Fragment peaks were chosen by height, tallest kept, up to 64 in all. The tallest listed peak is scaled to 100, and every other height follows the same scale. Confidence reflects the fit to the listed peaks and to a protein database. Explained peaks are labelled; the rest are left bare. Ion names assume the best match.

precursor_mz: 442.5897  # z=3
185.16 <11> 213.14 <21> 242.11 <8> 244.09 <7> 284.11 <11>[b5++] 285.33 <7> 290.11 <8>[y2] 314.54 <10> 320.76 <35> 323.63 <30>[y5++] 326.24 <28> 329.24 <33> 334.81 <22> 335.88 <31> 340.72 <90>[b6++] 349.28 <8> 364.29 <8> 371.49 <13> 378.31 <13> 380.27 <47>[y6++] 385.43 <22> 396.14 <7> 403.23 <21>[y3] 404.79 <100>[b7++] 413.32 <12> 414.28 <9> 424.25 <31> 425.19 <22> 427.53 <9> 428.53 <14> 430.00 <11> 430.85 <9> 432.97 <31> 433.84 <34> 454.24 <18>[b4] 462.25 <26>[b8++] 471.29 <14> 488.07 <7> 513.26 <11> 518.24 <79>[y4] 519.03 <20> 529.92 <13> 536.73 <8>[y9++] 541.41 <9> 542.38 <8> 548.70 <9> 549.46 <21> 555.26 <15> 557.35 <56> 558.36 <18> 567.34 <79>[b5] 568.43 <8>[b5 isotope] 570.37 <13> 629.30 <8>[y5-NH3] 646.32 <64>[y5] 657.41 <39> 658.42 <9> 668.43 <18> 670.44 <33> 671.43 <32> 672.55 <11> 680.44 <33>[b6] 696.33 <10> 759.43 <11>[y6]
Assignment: RPSLILQDIDR
Estimated confidence: high, 99%
Modified residues: none | Chemical formula: C57H100N18O18 | Bonds covered: 7 of 10 | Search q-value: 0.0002 | Observed mass: 1324.747 Da

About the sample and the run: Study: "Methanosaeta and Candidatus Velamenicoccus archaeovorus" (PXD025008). Metaproteomics of a methanogenic limonene-degrading enrichment culture containing Methanosaeta and the Omnitrophica (OP3) epibiont Candidatus Velamenicoccus archaeovorus, to study its predatory metabolism. Two replicate cultures were split by differential centrifugation into three cell fractions (10kS cells, 100S aggregates, 100S cells), each separated by SDS-PAGE into 10 gel slices. Recorded for this sample: run type: fraction series; organism: Methanosaeta and Candidatus Velamenicoccus archaeovorus (enrichment culture); material: cells; medium: methanogenic medium with limonene as carbon source; extract: 10 000 S pellet (10kS cells); fraction: gel slice 02. Proteins were cut into peptides with trypsin. Precursors were fragmented using CID; instrument: LTQ Orbitrap Velos. MS2 resolution: low (0.5 m/z tolerance).